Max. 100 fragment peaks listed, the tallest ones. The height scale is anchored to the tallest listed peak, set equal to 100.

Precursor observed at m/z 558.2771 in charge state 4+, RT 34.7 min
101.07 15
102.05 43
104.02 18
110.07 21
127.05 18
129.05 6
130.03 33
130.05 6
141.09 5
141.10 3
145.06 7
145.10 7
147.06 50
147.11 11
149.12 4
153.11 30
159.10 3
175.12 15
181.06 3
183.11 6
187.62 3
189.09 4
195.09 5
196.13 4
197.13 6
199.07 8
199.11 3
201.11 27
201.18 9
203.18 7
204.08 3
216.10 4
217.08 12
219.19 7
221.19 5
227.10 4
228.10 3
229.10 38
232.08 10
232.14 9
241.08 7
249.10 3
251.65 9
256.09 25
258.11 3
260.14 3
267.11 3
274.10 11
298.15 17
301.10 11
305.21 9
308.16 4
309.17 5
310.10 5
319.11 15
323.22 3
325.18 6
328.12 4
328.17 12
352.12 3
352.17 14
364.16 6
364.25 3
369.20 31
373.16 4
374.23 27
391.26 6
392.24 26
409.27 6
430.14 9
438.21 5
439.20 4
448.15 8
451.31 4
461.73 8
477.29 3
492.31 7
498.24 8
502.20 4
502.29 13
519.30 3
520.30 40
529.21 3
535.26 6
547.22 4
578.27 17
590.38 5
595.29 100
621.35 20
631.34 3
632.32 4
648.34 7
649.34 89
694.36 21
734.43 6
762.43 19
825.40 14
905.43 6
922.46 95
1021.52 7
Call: (itraq8)-SQELC(pam)GSEVPMVPEHGR
Match confidence: 0.70
Also possible: something else (0.30)
Observed mass: 2229.079 Da
Interpreted peaks: 101.07 -> immonium Q; 102.05 -> immonium E; 110.07 -> immonium H; 127.05 -> int GS-H2O; 145.06 -> int GS; 175.12 -> y1; 189.09 -> int SE-CO; 195.09 -> int HG; 197.13 -> int VP; 199.07 -> int SE-H2O; 199.11 -> int PE-CO; 201.11 -> int PM-CO; 204.08 -> int C(pam)G-CO; 217.08 -> int SE; 227.10 -> int PE; 229.10 -> int PM; 232.08 -> int C(pam)G; 232.14 -> y2; 249.10 -> int EH-H2O; 256.09 -> int GSE-H2O; 258.11 -> int QE; 267.11 -> int EH; 274.10 -> int GSE; 298.15 -> y5++; 301.10 -> int C(pam)GS-H2O; 308.16 -> y8+++; 319.11 -> int C(pam)GS; 328.17 -> int VPM; 352.17 -> y3-NH3; 364.16 -> int PEH; 364.25 -> a1; 369.20 -> y3; 392.24 -> b1; 448.15 -> int C(pam)GSE; 461.73 -> y8++; 492.31 -> a2; 498.24 -> y4; 502.29 -> b2-H2O; 520.30 -> b2; 578.27 -> y5-NH3; 595.29 -> y5; 621.35 -> a3; 631.34 -> b3-H2O; 632.32 -> b3-NH3; 649.34 -> b3; 694.36 -> y6; 762.43 -> b4; 825.40 -> y7; 905.43 -> y8-NH3; 922.46 -> y8; 1021.52 -> y9

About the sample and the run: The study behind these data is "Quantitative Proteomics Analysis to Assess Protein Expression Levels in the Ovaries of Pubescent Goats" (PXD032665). Derived from Capra hircus. Experimental condition: strain: Anhui white goat; material: ovary; itraq mix: prepubertal and pubertal ovaries. Digestion protease: trypsin. The peptides were measured on Q Exactive HF.